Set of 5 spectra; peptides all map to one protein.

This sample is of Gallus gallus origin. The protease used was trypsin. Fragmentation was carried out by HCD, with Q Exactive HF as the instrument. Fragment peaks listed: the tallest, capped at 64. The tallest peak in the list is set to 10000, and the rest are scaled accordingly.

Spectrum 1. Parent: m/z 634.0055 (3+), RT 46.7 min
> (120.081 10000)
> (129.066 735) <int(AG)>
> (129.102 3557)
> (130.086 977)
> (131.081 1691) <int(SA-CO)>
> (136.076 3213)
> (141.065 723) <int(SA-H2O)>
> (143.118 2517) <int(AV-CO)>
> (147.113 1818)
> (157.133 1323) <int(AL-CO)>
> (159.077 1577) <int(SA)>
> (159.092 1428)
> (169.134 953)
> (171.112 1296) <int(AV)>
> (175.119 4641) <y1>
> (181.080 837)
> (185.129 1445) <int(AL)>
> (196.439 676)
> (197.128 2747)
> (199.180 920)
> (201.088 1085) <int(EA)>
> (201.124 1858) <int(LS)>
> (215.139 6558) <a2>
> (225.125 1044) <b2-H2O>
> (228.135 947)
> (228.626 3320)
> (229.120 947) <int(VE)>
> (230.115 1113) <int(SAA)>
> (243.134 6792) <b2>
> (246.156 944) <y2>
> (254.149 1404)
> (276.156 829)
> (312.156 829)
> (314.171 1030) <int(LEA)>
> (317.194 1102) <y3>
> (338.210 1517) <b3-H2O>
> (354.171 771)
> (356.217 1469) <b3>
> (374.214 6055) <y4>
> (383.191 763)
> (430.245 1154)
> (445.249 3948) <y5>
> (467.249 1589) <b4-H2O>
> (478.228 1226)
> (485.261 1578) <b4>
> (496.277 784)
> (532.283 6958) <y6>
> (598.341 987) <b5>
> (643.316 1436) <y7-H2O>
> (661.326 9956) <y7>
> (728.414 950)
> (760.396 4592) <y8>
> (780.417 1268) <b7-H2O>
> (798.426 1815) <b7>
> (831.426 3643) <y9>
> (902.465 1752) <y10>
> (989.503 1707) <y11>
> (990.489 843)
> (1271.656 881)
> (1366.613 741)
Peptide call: ELLELEALSAAVESAGAAR (prob. 0.99)

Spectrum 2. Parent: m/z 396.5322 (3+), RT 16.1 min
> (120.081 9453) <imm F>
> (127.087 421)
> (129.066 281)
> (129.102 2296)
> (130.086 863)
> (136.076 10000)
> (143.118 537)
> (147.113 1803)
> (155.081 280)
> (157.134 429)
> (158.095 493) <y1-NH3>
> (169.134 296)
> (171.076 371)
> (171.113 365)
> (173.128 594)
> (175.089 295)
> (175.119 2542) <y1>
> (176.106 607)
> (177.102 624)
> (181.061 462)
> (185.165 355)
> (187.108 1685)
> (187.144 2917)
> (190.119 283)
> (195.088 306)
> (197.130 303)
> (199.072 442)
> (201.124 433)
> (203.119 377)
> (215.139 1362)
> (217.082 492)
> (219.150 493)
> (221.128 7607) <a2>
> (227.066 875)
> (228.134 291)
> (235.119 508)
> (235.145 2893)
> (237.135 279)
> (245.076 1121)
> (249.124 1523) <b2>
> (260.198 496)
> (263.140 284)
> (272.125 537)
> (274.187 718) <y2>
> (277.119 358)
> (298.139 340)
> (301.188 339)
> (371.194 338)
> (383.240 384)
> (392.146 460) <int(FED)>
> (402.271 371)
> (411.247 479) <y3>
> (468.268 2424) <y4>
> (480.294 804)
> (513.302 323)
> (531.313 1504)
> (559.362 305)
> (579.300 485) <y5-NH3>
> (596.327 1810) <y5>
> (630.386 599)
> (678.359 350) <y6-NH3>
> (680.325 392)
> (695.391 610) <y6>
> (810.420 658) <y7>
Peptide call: TFEDVQGHVR (prob. 0.99)

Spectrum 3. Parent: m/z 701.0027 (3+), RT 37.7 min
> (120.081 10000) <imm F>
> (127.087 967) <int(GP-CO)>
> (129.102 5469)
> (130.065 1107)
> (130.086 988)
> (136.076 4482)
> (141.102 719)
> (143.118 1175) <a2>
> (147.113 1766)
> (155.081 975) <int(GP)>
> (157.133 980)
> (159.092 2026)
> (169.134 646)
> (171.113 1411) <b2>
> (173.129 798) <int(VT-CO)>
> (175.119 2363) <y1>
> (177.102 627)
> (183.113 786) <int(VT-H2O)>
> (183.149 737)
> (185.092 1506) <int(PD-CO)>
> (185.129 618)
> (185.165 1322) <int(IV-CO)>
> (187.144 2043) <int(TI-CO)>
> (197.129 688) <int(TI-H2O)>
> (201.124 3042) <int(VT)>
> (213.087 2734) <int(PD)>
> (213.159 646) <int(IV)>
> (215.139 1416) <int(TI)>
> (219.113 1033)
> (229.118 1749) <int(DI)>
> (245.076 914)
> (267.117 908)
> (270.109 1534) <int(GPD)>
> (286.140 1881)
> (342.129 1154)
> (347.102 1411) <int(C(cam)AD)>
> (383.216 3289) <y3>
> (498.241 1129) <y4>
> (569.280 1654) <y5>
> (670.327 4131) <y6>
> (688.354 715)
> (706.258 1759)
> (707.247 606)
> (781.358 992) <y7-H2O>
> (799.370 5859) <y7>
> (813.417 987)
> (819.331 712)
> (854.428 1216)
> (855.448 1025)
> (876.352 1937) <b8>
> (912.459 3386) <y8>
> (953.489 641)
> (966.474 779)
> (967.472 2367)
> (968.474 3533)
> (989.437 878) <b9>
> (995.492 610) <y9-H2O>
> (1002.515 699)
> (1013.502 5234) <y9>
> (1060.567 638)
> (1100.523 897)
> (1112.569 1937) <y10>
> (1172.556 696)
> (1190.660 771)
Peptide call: LGPDFC(cam)ADIVTIETADHAR (prob. 0.99)

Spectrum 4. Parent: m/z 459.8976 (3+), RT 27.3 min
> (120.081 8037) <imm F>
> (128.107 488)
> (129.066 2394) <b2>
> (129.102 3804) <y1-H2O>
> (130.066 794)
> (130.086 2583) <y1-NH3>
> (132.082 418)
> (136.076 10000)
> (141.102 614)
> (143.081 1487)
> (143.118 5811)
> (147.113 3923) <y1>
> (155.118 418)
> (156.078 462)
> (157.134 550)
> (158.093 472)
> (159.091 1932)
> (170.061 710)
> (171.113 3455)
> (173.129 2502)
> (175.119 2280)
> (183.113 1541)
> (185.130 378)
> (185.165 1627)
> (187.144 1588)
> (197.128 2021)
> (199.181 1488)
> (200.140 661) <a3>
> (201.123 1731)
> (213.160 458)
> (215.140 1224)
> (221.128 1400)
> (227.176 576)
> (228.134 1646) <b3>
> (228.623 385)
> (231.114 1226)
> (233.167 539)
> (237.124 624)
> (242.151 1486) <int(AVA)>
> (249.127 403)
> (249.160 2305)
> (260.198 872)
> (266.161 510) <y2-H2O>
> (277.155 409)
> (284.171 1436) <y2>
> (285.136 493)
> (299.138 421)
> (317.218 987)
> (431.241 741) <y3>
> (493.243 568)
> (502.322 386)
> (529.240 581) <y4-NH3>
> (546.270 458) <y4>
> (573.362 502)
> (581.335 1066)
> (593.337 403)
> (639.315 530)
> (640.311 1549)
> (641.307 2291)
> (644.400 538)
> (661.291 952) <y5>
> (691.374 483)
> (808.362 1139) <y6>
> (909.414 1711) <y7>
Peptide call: GAVAAVTFDDFHK (prob. 0.99)

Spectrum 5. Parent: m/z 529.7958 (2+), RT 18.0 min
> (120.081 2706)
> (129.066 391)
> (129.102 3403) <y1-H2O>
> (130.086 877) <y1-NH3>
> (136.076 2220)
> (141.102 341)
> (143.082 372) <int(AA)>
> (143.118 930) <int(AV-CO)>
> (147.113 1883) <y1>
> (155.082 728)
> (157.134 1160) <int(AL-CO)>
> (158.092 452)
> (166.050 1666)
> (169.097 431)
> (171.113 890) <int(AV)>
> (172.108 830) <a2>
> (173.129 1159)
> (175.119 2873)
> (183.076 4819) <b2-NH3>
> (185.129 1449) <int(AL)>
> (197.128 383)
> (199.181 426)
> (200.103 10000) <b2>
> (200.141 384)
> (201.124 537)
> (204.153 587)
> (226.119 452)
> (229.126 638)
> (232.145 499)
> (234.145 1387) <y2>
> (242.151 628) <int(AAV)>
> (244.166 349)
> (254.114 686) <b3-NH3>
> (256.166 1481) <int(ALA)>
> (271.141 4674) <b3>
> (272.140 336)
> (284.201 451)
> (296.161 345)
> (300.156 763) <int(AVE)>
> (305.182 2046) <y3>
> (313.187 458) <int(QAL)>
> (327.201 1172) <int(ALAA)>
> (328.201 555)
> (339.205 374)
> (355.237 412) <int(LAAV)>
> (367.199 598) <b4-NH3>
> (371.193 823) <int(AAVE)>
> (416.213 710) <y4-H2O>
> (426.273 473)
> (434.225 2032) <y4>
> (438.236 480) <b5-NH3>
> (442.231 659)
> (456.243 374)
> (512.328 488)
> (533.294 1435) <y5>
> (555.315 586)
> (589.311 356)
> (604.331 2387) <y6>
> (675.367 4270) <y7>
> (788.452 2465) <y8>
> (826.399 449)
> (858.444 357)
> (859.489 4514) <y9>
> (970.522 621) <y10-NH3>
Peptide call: AQALAAVEASK (prob. 0.99)

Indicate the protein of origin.
Major vault protein (MVP, Q5ZMI4).

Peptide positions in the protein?
TFEDVQGHVR (232-241), LGPDFCADIVTIETADHAR (519-537), GAVAAVTFDDFHK (580-592), ELLELEALSAAVESAGAAR (694-712), AQALAAVEASK (773-783).

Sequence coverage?
A total of 72 of 849 residues (8%).